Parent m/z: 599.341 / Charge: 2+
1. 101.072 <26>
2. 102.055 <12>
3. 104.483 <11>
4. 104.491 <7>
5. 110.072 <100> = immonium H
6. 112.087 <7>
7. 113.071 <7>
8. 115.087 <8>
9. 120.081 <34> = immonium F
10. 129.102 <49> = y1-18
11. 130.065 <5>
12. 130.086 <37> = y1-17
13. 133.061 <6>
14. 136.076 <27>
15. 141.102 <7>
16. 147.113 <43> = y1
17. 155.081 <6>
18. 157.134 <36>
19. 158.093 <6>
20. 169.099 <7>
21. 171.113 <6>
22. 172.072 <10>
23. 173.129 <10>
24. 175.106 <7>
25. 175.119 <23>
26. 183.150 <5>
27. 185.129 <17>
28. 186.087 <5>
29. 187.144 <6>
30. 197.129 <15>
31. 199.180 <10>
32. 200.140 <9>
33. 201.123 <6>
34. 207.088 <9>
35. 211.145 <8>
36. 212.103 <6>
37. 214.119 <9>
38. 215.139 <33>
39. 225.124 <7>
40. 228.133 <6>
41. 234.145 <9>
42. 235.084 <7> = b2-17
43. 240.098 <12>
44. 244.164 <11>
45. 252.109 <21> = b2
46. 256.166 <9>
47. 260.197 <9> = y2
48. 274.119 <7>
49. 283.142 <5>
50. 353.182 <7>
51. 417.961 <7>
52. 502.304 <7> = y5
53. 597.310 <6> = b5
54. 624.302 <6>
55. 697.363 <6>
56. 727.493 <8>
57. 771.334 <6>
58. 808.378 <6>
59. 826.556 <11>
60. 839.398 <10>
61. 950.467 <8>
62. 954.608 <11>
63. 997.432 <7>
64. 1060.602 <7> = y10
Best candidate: HNFVVVNAGLK
Confidence: 0.99
Alternative assignments: none close
Modified residues: none; Calculated monoisotopic mass: 1196.6666 Da; Bond coverage: 6 of 10; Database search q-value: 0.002; Precursor neutral mass: 1196.667 Da; Cleavage: one end was not made by the enzyme; Order not shown by the fragments: F3-V5, N7-G9

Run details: Organism(s): Bordetella bronchiseptica. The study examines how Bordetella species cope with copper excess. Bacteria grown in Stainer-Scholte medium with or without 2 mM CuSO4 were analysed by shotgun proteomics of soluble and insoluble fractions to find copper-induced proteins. French press lysis; ultracentrifugation into soluble and insoluble fractions; short SDS-PAGE stacking, one gel slice per sample, in-gel trypsin digestion; nanoLC C18 500 mm, 170 min gradient; Q Exactive HCD top-15 DDA. The protease used was trypsin. For these measurements the instrument was Q Exactive.